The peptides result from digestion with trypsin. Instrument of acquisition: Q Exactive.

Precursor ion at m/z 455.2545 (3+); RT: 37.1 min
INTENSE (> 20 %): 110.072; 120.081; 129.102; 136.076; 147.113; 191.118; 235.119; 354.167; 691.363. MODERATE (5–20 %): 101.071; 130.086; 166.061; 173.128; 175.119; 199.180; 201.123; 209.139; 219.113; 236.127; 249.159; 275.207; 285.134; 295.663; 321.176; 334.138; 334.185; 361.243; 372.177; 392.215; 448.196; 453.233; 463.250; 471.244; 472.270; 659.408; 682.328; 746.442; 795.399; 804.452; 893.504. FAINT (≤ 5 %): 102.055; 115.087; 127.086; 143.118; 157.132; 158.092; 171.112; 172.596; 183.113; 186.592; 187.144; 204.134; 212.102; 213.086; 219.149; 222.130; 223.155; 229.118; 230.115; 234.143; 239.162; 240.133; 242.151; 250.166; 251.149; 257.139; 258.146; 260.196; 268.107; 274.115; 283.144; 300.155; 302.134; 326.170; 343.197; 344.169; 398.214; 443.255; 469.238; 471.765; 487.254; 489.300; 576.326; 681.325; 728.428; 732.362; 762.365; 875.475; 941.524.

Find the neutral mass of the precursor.
Evaluating 3 × (m/z − 1.00728) gives 1362.742 Da.

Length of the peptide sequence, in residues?
Residue count: 12.

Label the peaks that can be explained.
120.08 Imm-F
110.07 Imm-H
129.10 y1-H2O
354.17 b3-H2O
235.12 b2
147.11 y1
372.18 b3
130.09 y1-NH3
471.24 b4
746.44 y7
453.23 b4-H2O
236.13 b4^2+
659.41 y6
101.07 Imm-Q
893.50 y8
361.24 y3
472.27 y4-NH3
334.19 PHV internal
186.59 b3^2+
258.15 SGL internal
762.37 b7
212.10 QT-H2O internal
260.20 y2
143.12 GL-CO internal
242.15 LQ internal
343.20 LQT internal
240.13 SGL-H2O internal
230.12 QT internal
489.30 y4
344.17 b6-H2O^2+
728.43 y7-H2O
171.11 GL internal

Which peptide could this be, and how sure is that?
HPHVFSGLQTLK
Assignment confidence: confident
Other possibilities: none

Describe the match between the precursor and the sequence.
Calculation gives m/z 455.2542, hence an error of +0.6 ppm.

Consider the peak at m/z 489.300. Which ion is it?
The signal at m/z 489.300 is annotated y4: the last 4 residues (QTLK), charge 1+.

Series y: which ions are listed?
y1, y2, y3, y4, y6, y7 and y8.